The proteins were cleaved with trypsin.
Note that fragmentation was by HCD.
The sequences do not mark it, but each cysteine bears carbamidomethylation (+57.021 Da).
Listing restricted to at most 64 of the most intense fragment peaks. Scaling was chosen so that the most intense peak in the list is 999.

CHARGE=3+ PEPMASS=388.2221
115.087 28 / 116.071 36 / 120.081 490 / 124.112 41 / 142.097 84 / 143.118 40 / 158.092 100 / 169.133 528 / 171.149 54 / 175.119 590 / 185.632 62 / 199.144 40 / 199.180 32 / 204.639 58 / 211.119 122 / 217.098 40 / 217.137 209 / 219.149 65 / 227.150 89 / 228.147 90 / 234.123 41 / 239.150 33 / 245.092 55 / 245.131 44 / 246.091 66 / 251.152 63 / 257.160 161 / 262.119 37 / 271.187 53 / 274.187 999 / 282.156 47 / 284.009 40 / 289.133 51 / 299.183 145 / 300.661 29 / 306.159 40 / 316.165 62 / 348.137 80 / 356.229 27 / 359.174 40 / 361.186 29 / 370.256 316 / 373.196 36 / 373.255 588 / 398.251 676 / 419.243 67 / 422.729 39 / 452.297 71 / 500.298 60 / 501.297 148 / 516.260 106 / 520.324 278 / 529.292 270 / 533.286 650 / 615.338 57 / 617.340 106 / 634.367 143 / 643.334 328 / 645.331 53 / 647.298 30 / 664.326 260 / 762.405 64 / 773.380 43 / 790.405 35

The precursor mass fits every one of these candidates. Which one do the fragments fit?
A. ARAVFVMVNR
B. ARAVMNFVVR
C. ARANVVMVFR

The answer is B, ARAVMNFVVR. b and y ions matched: 4 for A, 11 for B and 3 for C.

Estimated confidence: near certain
Fragment matches: 120.081 F immonium; 158.092 y1-17; 171.149 internal VV-28; 175.119 y1; 199.144 internal VV; 211.119 b2-17; 228.147 b2; 234.123 internal NF-28; 246.091 internal MN; 257.160 y2-17; 262.119 internal NF; 271.187 a3; 274.187 y2; 282.156 b3-17; 299.183 b3; 356.229 y3-17; 361.186 internal NFV; 370.256 a4; 373.255 y3; 398.251 b4; 501.297 a5; 520.324 y4; 529.292 b5; 615.338 a6; 617.340 y5-17; 634.367 y5; 643.334 b6; 762.405 a7; 773.380 b7-17; 790.405 b7
Apparently also in the isolation window: LMNLMR, 2+, precursor 389.21. Ions: 245.131 b2; 306.159 y2; 359.174 b3; 419.243 y3; 533.286 y4; 664.326 y5